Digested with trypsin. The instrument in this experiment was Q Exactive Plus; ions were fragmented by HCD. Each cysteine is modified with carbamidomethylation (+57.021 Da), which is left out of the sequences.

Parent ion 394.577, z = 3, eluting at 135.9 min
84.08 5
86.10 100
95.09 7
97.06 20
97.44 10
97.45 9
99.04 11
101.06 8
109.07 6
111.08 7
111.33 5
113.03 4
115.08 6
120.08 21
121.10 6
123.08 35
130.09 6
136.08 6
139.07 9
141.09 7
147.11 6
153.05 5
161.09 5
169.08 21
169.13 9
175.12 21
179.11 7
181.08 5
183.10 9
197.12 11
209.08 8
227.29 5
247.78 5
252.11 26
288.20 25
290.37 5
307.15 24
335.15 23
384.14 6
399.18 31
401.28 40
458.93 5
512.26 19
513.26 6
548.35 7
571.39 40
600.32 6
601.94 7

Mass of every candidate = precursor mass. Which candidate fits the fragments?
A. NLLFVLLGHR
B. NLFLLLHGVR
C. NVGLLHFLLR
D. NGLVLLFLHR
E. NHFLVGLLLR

The answer is E.

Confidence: 0.99
Marked peaks: 175.12 (y1 +R), 288.20 (y2 +L), 401.28 (y3 +L), 571.39 (y5 +GL), 252.11 (b2 +NH), 399.18 (b3 +F), 512.26 (b4 +L), 86.10 (Imm-L/I), 120.08 (Imm-F)